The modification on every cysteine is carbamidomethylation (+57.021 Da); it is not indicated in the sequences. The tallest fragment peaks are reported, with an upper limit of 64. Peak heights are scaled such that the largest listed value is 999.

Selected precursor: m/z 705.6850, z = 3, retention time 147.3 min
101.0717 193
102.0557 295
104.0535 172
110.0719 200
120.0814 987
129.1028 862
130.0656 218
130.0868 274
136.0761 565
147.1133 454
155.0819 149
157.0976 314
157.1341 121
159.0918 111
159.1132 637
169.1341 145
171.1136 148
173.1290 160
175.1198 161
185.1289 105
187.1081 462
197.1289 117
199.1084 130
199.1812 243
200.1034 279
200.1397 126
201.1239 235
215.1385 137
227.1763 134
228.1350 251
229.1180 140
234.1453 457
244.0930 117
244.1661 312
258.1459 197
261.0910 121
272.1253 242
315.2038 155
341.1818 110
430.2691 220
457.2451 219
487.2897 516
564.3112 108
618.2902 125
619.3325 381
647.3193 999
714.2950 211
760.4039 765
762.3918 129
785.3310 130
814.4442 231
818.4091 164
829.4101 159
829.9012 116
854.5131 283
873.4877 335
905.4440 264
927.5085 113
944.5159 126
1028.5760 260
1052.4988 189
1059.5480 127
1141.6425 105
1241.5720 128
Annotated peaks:
147.1133	y1+
234.1453	y2+
430.2691	y4+
487.2897	y5+
647.3193	y6+
760.4039	y7+
873.4877	y8+
1059.5480	y10+
829.4101	y16++
157.0976	b2+
228.1350	b3+
457.2451	b5+
1241.5720	b13+
130.0868	y1-NH3+
315.2038	y3-H2O+
129.1028	a2+
200.1397	a3+
341.1818	int PGSV
101.0717	Imm-Q
102.0557	Imm-E
First choice: GVAQTPGSVEEDALLCGPVSK picked at isotope +1
Probability: 0.85
Chemical formula: C89H148N24O33S
Protein: Mitochondrial genome maintenance exonuclease 1 (MGME1, Q9BQP7)
Position in protein: 64-84
Precursor neutral mass: 2114.033 Da (M+1 peak)

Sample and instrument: The sample was sourced from Homo sapiens. The peptides come from proteins digested with trypsin. Fragmentation by HCD.